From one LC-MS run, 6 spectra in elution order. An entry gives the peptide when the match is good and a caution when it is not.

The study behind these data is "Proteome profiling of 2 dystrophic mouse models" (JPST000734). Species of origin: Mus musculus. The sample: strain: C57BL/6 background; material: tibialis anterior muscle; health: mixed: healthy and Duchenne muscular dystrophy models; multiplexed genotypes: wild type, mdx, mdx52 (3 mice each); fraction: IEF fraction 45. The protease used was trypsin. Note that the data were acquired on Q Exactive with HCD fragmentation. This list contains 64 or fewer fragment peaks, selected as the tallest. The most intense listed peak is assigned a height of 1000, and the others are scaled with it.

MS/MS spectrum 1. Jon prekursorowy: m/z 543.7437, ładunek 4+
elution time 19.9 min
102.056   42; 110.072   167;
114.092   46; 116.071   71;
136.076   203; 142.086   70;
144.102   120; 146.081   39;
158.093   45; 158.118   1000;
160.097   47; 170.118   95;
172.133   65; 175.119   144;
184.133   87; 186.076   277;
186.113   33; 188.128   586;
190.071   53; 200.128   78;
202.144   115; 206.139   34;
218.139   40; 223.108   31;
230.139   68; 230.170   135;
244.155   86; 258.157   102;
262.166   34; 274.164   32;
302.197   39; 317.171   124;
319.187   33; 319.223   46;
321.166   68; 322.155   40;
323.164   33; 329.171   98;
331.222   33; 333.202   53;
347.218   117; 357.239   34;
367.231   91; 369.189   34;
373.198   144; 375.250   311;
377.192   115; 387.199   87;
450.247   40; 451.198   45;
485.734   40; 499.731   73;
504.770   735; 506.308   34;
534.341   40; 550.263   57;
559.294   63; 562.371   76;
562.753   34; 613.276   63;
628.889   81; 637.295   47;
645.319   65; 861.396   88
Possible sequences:
#1 (tmt)-HYDTDHSGTIN(deam)SYEM(ox)R, probability 40%
Peaks accounted for:
102.056   42 = imm. E; 110.072   167 = imm. H;
114.092   46 = none; 116.071   71 = none;
136.076   203 = imm. Y; 142.086   70 = none;
144.102   120 = none; 146.081   39 = none;
158.093   45 = y1-NH3; 158.118   1000 = none;
160.097   47 = none; 170.118   95 = none;
172.133   65 = none; 175.119   144 = y1;
184.133   87 = none; 186.076   277 = none;
186.113   33 = none; 188.128   586 = none;
190.071   53 = none; 200.128   78 = none;
202.144   115 = none; 206.139   34 = none;
218.139   40 = none; 223.108   31 = none;
230.139   68 = none; 230.170   135 = intact tag;
244.155   86 = none; 258.157   102 = y2-CH4SO;
262.166   34 = none; 274.164   32 = none;
302.197   39 = none; 317.171   124 = none;
319.187   33 = none; 319.223   46 = none;
321.166   68 = none; 322.155   40 = y2;
323.164   33 = b3²⁺; 329.171   98 = none;
331.222   33 = none; 333.202   53 = none;
347.218   117 = none; 357.239   34 = none;
367.231   91 = b1; 369.189   34 = none;
373.198   144 = none; 375.250   311 = none;
377.192   115 = none; 387.199   87 = y3-CH4SO;
450.247   40 = none; 451.198   45 = y3;
485.734   40 = none; 499.731   73 = b6²⁺;
504.770   735 = none; 506.308   34 = none;
534.341   40 = none; 550.263   57 = y4-CH4SO;
559.294   63 = none; 562.371   76 = none;
562.753   34 = b8-H2O²⁺; 613.276   63 = b9-H2O²⁺;
628.889   81 = none; 637.295   47 = y5-CH4SO;
645.319   65 = b3; 861.396   88 = b5

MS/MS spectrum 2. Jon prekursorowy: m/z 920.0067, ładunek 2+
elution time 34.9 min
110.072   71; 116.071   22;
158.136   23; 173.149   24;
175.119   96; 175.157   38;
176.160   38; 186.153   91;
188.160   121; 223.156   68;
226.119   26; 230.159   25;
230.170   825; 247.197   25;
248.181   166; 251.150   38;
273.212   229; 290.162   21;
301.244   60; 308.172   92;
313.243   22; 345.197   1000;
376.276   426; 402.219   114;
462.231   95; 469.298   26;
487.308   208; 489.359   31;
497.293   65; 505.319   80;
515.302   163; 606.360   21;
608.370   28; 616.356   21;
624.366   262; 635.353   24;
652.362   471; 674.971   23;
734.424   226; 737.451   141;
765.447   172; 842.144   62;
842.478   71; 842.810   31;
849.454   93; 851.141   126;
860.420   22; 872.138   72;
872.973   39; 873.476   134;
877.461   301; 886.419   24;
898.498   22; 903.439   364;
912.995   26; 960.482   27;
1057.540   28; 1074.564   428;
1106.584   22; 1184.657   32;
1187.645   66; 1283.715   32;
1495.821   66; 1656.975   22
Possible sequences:
#1 (tmt)-N(deam)GLHLPQDTQEK(tmt), probability 99%
PTMs: a TMT 6/10/11-plex tag on the N-terminus, deamidation on N1 and a TMT 6/10/11-plex tag on K12
Chemical formula: C74[13C]8H133N19[15N]2O26
Calculated mass: 1837.9940 Da
Error: +2.6 ppm
Backbone bonds with an ion: 9 of 11
Peaks accounted for:
110.072   71 = imm. H; 116.071   22 = none;
158.136   23 = none; 173.149   24 = none;
175.119   96 = none; 175.157   38 = none;
176.160   38 = none; 186.153   91 = none;
188.160   121 = none; 223.156   68 = internal LH-CO;
226.119   26 = internal PQ; 230.159   25 = none;
230.170   825 = intact tag; 247.197   25 = none;
248.181   166 = none; 251.150   38 = internal LH;
273.212   229 = none; 290.162   21 = none;
301.244   60 = none; 308.172   92 = internal GLH;
313.243   22 = none; 345.197   1000 = b1;
376.276   426 = y1; 402.219   114 = b2;
462.231   95 = none; 469.298   26 = none;
487.308   208 = a3; 489.359   31 = none;
497.293   65 = b3-H2O; 505.319   80 = y2;
515.302   163 = b3; 606.360   21 = none;
608.370   28 = none; 616.356   21 = y3-NH3;
624.366   262 = a4; 635.353   24 = none;
652.362   471 = b4; 674.971   23 = none;
734.424   226 = y4; 737.451   141 = a5;
765.447   172 = b5; 842.144   62 = none;
842.478   71 = none; 842.810   31 = none;
849.454   93 = y5; 851.141   126 = none;
860.420   22 = none; 872.138   72 = none;
872.973   39 = none; 873.476   134 = none;
877.461   301 = none; 886.419   24 = none;
898.498   22 = none; 903.439   364 = none;
912.995   26 = none; 960.482   27 = y6-NH3;
1057.540   28 = y7-NH3; 1074.564   428 = y7;
1106.584   22 = none; 1184.657   32 = none;
1187.645   66 = y8; 1283.715   32 = none;
1495.821   66 = none; 1656.975   22 = none

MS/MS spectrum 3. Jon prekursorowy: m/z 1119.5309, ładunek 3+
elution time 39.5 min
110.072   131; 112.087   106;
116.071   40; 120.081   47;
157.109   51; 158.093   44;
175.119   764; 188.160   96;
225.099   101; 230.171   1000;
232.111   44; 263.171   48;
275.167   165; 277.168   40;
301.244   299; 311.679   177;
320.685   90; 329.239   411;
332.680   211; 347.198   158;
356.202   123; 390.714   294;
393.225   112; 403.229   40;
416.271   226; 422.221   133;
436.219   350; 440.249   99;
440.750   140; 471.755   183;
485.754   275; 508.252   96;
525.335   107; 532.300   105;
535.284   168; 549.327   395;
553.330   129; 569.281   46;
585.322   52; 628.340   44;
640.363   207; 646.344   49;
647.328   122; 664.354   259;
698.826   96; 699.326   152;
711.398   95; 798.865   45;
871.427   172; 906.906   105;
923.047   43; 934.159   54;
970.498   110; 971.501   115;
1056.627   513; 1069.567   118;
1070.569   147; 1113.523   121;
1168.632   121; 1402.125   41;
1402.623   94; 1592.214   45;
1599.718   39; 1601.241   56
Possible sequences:
#1 (tmt)-VSHSAC(cam)VVVSGTESEAESSSGGELDDAFRR as its M+2 isotope, probability 99%
PTMs: a TMT 6/10/11-plex tag on the N-terminus and carbamidomethylation on C6
Chemical formula: C134[13C]4H221N40[15N]O54S
Calculated mass: 3353.5633 Da
Backbone bonds with an ion: 16 of 29
Peaks accounted for:
110.072   131 = imm. H; 112.087   106 = imm. R-NH3;
116.071   40 = none; 120.081   47 = imm. F;
157.109   51 = y1-H2O; 158.093   44 = y1-NH3;
175.119   764 = y1; 188.160   96 = none;
225.099   101 = internal SH; 230.171   1000 = intact tag;
232.111   44 = none; 263.171   48 = none;
275.167   165 = y4²⁺; 277.168   40 = b3²⁺;
301.244   299 = a1; 311.679   177 = b4-H2O²⁺;
320.685   90 = b4²⁺; 329.239   411 = b1;
332.680   211 = y5²⁺; 347.198   158 = b5-H2O²⁺;
356.202   123 = b5²⁺; 390.714   294 = none;
393.225   112 = none; 403.229   40 = none;
416.271   226 = b2; 422.221   133 = none;
436.219   350 = b6²⁺; 440.249   99 = none;
440.750   140 = none; 471.755   183 = none;
485.754   275 = b7²⁺; 508.252   96 = none;
525.335   107 = a3; 532.300   105 = y4-NH3;
535.284   168 = b8²⁺; 549.327   395 = y4;
553.330   129 = b3; 569.281   46 = none;
585.322   52 = none; 628.340   44 = b10²⁺;
640.363   207 = b4; 646.344   49 = y5-H2O;
647.328   122 = y5-NH3; 664.354   259 = y5;
698.826   96 = y13²⁺; 699.326   152 = y13²⁺ iso1;
711.398   95 = b5; 798.865   45 = y15²⁺;
871.427   172 = b6; 906.906   105 = y17²⁺;
923.047   43 = none; 934.159   54 = none;
970.498   110 = b7; 971.501   115 = b7 iso1;
1056.627   513 = none; 1069.567   118 = b8;
1070.569   147 = b8 iso1; 1113.523   121 = none;
1168.632   121 = b9; 1402.125   41 = none;
1402.623   94 = none; 1592.214   45 = none;
1599.718   39 = none; 1601.241   56 = none

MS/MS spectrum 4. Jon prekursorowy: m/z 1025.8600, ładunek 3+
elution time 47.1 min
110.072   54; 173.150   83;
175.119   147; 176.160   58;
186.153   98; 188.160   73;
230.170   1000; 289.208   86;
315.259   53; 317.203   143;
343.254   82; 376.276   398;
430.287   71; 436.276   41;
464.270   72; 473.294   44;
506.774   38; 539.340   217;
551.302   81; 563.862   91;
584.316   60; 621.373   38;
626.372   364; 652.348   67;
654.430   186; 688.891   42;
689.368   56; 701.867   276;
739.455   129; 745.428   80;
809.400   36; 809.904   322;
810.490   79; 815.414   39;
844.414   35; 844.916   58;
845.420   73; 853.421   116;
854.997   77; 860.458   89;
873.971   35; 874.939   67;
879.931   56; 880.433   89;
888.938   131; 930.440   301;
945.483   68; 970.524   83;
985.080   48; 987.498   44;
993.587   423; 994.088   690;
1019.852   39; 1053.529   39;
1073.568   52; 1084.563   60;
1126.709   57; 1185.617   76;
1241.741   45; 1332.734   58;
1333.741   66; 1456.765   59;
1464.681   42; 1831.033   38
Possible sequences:
#1 (tmt)-SFSTYDK(tmt)DTDSAITNC(cam)ALSYK(tmt) as its M+1 isotope, probability 99%
PTMs: a TMT 6/10/11-plex tag on the N-terminus, a TMT 6/10/11-plex tag on K7, carbamidomethylation on C16 and a TMT 6/10/11-plex tag on K21
Chemical formula: C126[13C]12H215N28[15N]3O45S
Calculated mass: 3073.5523 Da
Backbone bonds with an ion: 18 of 20
Peaks accounted for:
110.072   54 = none; 173.150   83 = none;
175.119   147 = none; 176.160   58 = none;
186.153   98 = none; 188.160   73 = none;
230.170   1000 = intact tag; 289.208   86 = a1;
315.259   53 = none; 317.203   143 = b1;
343.254   82 = none; 376.276   398 = y1;
430.287   71 = none; 436.276   41 = a2;
464.270   72 = b2; 473.294   44 = internal DK(tmt);
506.774   38 = none; 539.340   217 = y2;
551.302   81 = b3; 563.862   91 = none;
584.316   60 = none; 621.373   38 = none;
626.372   364 = y3; 652.348   67 = b4;
654.430   186 = none; 688.891   42 = none;
689.368   56 = internal DK(tmt)DT; 701.867   276 = b8²⁺;
739.455   129 = y4; 745.428   80 = none;
809.400   36 = none; 809.904   322 = b10²⁺;
810.490   79 = y5; 815.414   39 = b5;
844.414   35 = b11-H2O²⁺; 844.916   58 = b11-H2O²⁺ iso1;
845.420   73 = b11-H2O²⁺ iso2; 853.421   116 = b11²⁺;
854.997   77 = none; 860.458   89 = none;
873.971   35 = none; 874.939   67 = none;
879.931   56 = b12-H2O²⁺; 880.433   89 = b12-NH3²⁺;
888.938   131 = b12²⁺; 930.440   301 = b6;
945.483   68 = b13²⁺; 970.524   83 = y6;
985.080   48 = none; 987.498   44 = b14-NH3²⁺;
993.587   423 = none; 994.088   690 = none;
1019.852   39 = prec-NH3³⁺; 1053.529   39 = none;
1073.568   52 = none; 1084.563   60 = y7;
1126.709   57 = none; 1185.617   76 = y8;
1241.741   45 = none; 1332.734   58 = none;
1333.741   66 = none; 1456.765   59 = y11;
1464.681   42 = none; 1831.033   38 = none

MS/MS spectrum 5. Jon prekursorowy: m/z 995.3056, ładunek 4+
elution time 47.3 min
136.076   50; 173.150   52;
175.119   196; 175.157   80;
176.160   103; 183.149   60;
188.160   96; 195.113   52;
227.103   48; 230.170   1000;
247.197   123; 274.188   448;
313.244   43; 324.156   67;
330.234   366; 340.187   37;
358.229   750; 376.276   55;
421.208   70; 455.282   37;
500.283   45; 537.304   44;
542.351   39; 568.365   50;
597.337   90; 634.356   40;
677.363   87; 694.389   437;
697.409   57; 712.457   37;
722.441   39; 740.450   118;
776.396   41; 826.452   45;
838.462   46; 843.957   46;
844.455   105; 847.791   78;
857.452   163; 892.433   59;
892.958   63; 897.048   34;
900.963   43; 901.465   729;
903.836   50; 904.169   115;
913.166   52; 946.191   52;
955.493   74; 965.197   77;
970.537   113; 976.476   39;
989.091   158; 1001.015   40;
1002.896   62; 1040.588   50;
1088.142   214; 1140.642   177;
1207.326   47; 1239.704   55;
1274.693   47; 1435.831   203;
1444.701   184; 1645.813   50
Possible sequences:
#1 (tmt)-QPIEEEASSK(tmt)EDPTPSK(tmt)PVVGIIYPPPEVR as its M+2 isotope, probability 99%
PTMs: a TMT 6/10/11-plex tag on the N-terminus, a TMT 6/10/11-plex tag on K10 and a TMT 6/10/11-plex tag on K17
Chemical formula: C171[13C]12H294N39[15N]3O55
Calculated mass: 3975.1813 Da
Backbone bonds with an ion: 21 of 29
Peaks accounted for:
136.076   50 = imm. Y; 173.150   52 = none;
175.119   196 = y1; 175.157   80 = none;
176.160   103 = none; 183.149   60 = none;
188.160   96 = none; 195.113   52 = internal PP;
227.103   48 = internal PE; 230.170   1000 = intact tag;
247.197   123 = none; 274.188   448 = y2;
313.244   43 = none; 324.156   67 = internal PPE;
330.234   366 = a1; 340.187   37 = internal PIE;
358.229   750 = b1; 376.276   55 = none;
421.208   70 = internal PPPE; 455.282   37 = b2;
500.283   45 = y4; 537.304   44 = none;
542.351   39 = internal PSK(tmt); 568.365   50 = b3;
597.337   90 = y5; 634.356   40 = none;
677.363   87 = y6-NH3; 694.389   437 = y6;
697.409   57 = b4; 712.457   37 = none;
722.441   39 = none; 740.450   118 = internal PTPSK(tmt);
776.396   41 = none; 826.452   45 = b5;
838.462   46 = none; 843.957   46 = b11²⁺;
844.455   105 = b11²⁺ iso1; 847.791   78 = b17³⁺;
857.452   163 = y7; 892.433   59 = none;
892.958   63 = b12-NH3²⁺; 897.048   34 = y14²⁺;
900.963   43 = none; 901.465   729 = b12²⁺;
903.836   50 = none; 904.169   115 = none;
913.166   52 = b19³⁺; 946.191   52 = b20³⁺;
955.493   74 = b6; 965.197   77 = b21³⁺;
970.537   113 = y8; 976.476   39 = none;
989.091   158 = y16²⁺; 1001.015   40 = none;
1002.896   62 = b22³⁺; 1040.588   50 = b23³⁺;
1088.142   214 = y18²⁺; 1140.642   177 = y10;
1207.326   47 = none; 1239.704   55 = y11;
1274.693   47 = none; 1435.831   203 = y13;
1444.701   184 = none; 1645.813   50 = none

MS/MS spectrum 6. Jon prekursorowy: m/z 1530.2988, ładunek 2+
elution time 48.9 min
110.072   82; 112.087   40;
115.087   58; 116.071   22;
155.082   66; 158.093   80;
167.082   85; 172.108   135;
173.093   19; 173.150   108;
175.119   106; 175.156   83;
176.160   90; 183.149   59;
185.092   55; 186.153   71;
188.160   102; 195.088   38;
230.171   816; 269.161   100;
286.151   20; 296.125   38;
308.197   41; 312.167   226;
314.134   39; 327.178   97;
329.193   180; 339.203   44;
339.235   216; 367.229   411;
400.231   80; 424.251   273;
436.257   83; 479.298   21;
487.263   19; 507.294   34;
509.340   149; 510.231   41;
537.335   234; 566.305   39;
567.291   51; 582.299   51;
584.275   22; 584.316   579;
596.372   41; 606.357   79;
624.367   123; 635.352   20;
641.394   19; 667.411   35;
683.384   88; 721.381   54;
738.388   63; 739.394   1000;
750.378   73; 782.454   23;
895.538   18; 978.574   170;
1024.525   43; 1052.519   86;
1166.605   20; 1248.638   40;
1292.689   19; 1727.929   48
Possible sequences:
#1 (tmt)-HGLSDPSEITPPIQAQDM(ox)IVVPSAPGR as its M+2 isotope, probability 75%
#2 (tmt)-HGLSDPSEITP(ox)PIQAQDMIVVPSAPGR as its M+2 isotope, probability 5%
#3 (tmt)-HGLSDPSEITPP(ox)IQAQDMIVVPSAPGR as its M+2 isotope, probability 5%
#4 (tmt)-HGLSDPSEITPPIQAQ(deam)DM(ox)IVVPSAPGR as its M+1 isotope, probability 5%
Peaks accounted for for the first candidate:
110.072   82 = imm. H; 112.087   40 = imm. R-NH3;
115.087   58 = none; 116.071   22 = none;
155.082   66 = internal PG; 158.093   80 = y1-NH3;
167.082   85 = internal PS-H2O; 172.108   135 = none;
173.093   19 = none; 173.150   108 = none;
175.119   106 = y1; 175.156   83 = none;
176.160   90 = none; 183.149   59 = none;
185.092   55 = internal PS; 186.153   71 = none;
188.160   102 = none; 195.088   38 = none;
230.171   816 = intact tag; 269.161   100 = none;
286.151   20 = none; 296.125   38 = internal PSE-H2O;
308.197   41 = internal PPI; 312.167   226 = y3-NH3;
314.134   39 = internal PSE; 327.178   97 = none;
329.193   180 = y3; 339.203   44 = internal PIQ;
339.235   216 = a1; 367.229   411 = b1;
400.231   80 = y4; 424.251   273 = b2;
436.257   83 = internal PPIQ; 479.298   21 = none;
487.263   19 = y5; 507.294   34 = internal PPIQA;
509.340   149 = a3; 510.231   41 = none;
537.335   234 = b3; 566.305   39 = y6-H2O;
567.291   51 = y6-NH3; 582.299   51 = none;
584.275   22 = none; 584.316   579 = y6;
596.372   41 = a4; 606.357   79 = b4-H2O;
624.367   123 = b4; 635.352   20 = internal PPIQAQ;
641.394   19 = none; 667.411   35 = none;
683.384   88 = y7; 721.381   54 = b5-H2O;
738.388   63 = none; 739.394   1000 = b5;
750.378   73 = none; 782.454   23 = y8;
895.538   18 = y9; 978.574   170 = y10-CH4SO;
1024.525   43 = a8; 1052.519   86 = b8;
1166.605   20 = none; 1248.638   40 = b10-H2O;
1292.689   19 = y13-CH4SO; 1727.929   48 = none